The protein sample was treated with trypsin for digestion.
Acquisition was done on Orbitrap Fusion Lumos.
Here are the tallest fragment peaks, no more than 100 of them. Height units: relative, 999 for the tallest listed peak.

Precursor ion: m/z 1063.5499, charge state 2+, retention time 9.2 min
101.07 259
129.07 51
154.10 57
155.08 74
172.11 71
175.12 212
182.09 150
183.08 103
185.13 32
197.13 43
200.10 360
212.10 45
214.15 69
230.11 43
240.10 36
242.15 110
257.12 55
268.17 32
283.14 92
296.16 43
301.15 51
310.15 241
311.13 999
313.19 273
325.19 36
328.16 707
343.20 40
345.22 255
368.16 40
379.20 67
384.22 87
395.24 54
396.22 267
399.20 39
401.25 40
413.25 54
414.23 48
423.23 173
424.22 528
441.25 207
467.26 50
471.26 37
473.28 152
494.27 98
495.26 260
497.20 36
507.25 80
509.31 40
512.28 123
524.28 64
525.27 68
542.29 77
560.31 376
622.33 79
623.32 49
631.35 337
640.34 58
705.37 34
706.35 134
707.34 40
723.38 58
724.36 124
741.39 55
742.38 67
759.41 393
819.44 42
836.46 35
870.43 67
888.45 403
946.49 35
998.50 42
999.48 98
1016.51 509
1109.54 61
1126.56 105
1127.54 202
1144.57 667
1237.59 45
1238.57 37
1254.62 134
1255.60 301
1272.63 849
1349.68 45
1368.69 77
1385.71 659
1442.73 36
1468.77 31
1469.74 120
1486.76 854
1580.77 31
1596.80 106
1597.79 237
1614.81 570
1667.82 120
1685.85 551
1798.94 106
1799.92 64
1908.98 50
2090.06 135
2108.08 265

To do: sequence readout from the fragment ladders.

The precursor, m/z 1063.5499 with charge state 2+, has neutral mass 2125.085 Da.

With water plus a proton (19.018) as the starting point, the y ladder from the C-terminus reads:
y1 175.12: +156.10 = R
y3 345.22: +170.10 = a mass that would fit A + V, or G + L/I
y4 473.28: +128.06 = Q
y5 560.31: +87.03 = S
y6 631.35: +71.04 = A
y7 759.41: +128.06 = Q
y8 888.45: +129.04 = E
y9 1016.51: +128.06 = Q
y10 1144.57: +128.06 = Q
y11 1272.63: +128.06 = Q
y12 1385.71: +113.08 = L/I
y13 1486.76: +101.05 = T
y14 1614.81: +128.05 = Q
y15 1685.85: +71.04 = A
y16 1798.94: +113.09 = L/I
From the final y ion to the full peptide (MH+): 327.15 = residues not identified by this step

From the N-terminus, the b series, with one proton (1.007) as its origin:
b2 200.10: +199.09 = a mass that would fit A + Q
b3 328.16: +128.06 = Q
b4 441.25: +113.09 = L/I
b5 512.28: +71.03 = A
b6 640.34: +128.06 = Q
b7 741.39: +101.05 = T

Result: {199.09}QLAQTLQQQEQASQ{170.10}R, incomplete where a mass is shown. Read L as L or I.

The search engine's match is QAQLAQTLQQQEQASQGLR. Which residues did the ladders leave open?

The gap of 199.09 is QA, calculated 199.096.
The gap of 170.10 is GL, calculated 170.106.
Total: 2125.088 Da calculated, 2125.085 Da from the precursor.

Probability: 0.99
Marked peaks: 175.12 -> y1, 345.22 -> y3, 473.28 -> y4, 560.31 -> y5, 631.35 -> y6, 759.41 -> y7, 888.45 -> y8, 1016.51 -> y9, 1144.57 -> y10, 1272.63 -> y11, 1385.71 -> y12, 1486.76 -> y13, 1614.81 -> y14, 1685.85 -> y15, 1798.94 -> y16, 200.10 -> b2, 328.16 -> b3, 441.25 -> b4, 512.28 -> b5, 640.34 -> b6, 741.39 -> b7, 742.38 -> y7-NH3, 870.43 -> y8-H2O, 998.50 -> y9-H2O, 999.48 -> y9-NH3, 1126.56 -> y10-H2O, 1127.54 -> y10-NH3, 1254.62 -> y11-H2O, 1255.60 -> y11-NH3, 1368.69 -> y12-NH3, 1469.74 -> y13-NH3, 1596.80 -> y14-H2O, 1597.79 -> y14-NH3, 1908.98 -> y17-H2O, 182.09 -> b2-H2O, 183.08 -> b2-NH3, 310.15 -> b3-H2O, 311.13 -> b3-NH3, 423.23 -> b4-H2O, 424.22 -> b4-NH3, 494.27 -> b5-H2O, 495.26 -> b5-NH3, 622.33 -> b6-H2O, 623.32 -> b6-NH3, 723.38 -> b7-H2O, 724.36 -> b7-NH3, 836.46 -> b8-H2O, 1349.68 -> b12-H2O, 101.07 -> a1, 172.11 -> a2, 413.25 -> a4, 185.13 -> internal LA, 212.10 -> internal QT-H2O, 214.15 -> internal QL-CO, 230.11 -> internal QT, 242.15 -> internal QL, 257.12 -> internal QQ, 283.14 -> internal AQT-H2O, 301.15 -> internal AQT, 313.19 -> internal AQL, 325.19 -> internal QTL-H2O, 343.20 -> internal QTL, 384.22 -> internal AQLA, 414.23 -> internal LAQT, 471.26 -> internal QTLQ